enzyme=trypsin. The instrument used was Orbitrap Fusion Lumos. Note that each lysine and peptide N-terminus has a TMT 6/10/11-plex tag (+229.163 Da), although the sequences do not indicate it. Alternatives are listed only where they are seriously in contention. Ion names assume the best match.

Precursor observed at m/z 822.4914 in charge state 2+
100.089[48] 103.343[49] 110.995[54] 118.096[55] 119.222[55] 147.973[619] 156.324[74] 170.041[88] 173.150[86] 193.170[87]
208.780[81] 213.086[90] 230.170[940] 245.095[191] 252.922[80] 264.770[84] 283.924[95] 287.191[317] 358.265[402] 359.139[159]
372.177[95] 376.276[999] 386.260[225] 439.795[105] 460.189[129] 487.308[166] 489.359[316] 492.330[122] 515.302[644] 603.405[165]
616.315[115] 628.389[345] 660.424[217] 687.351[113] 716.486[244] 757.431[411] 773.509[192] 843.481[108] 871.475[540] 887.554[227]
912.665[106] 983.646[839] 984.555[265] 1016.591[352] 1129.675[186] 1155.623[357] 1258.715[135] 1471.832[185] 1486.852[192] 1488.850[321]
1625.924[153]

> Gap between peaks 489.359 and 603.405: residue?
The gap is 114.046, which matches asparagine (N), residue mass 114.043.

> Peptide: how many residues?
It has 11 residues.

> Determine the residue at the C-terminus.
Lysine, written K.

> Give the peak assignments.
{"230.170": "intact tag", "287.191": "b1", "358.265": "a2", "372.177": "internal-EIE", "376.276": "y1", "386.260": "b2", "487.308": "a3", "489.359": "y2", "515.302": "b3", "603.405": "y3", "628.389": "b4", "660.424": "y4", "757.431": "b5", "773.509": "y5", "843.481": "a6", "871.475": "b6", "887.554": "y6", "984.555": "b7", "1016.591": "y7", "1129.675": "y8", "1155.623": "b9", "1258.715": "y9"}

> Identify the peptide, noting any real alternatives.
  GVEIENLGNLK	99%